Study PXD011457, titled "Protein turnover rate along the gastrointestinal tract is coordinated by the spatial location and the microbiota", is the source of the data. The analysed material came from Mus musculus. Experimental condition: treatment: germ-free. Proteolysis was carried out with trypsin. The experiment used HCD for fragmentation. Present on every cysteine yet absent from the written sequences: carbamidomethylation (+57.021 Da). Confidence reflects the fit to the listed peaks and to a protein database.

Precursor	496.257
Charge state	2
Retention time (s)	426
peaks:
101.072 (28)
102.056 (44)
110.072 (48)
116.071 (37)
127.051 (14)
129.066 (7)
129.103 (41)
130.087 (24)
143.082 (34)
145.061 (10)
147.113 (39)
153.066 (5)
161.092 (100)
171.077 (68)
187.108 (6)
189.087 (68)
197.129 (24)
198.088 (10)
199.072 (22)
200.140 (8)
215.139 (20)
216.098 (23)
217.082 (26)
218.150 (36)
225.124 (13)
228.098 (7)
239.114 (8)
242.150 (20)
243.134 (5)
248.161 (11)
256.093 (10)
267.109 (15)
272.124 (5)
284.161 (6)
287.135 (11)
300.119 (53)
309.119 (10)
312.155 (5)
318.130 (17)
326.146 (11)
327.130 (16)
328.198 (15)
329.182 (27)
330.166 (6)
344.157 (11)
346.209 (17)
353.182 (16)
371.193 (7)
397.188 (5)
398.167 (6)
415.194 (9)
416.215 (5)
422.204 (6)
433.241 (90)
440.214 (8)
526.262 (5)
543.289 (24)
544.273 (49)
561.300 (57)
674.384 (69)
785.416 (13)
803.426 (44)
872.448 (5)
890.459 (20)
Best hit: TSEIQSQAK
Estimated confidence: confident, 99%
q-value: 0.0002
Observed mass: 990.499 Da
Identified fragments: y1 (147.113) | y2 (218.150) | y3 (346.209) | y4 (433.241) | y5 (561.300) | y6 (674.384) | y7 (803.426) | y8 (890.459) | b2 (189.087) | b3 (318.130) | y1-H2O (129.103) | y1-NH3 (130.087) | y2-H2O (200.140) | y3-H2O (328.198) | y3-NH3 (329.182) | y4-NH3 (416.215) | y5-H2O (543.289) | y5-NH3 (544.273) | y7-H2O (785.416) | y8-H2O (872.448) | b2-H2O (171.077) | b3-H2O (300.119) | a2 (161.092) | internal QS-H2O (198.088) | internal SE-H2O (199.072) | internal EI-CO (215.139) | internal QS (216.098) | internal SE (217.082) | internal EI-H2O (225.124) | internal IQ (242.150) | internal EI (243.134) | internal SQA (287.135) | internal SEI-H2O (312.155) | internal QSQ-H2O (326.146) | internal SEI (330.166) | internal QSQ (344.157) | internal EIQ-H2O (353.182) | internal EIQ (371.193) | internal QSQA (415.194) | imm Q (101.072) | imm E (102.056)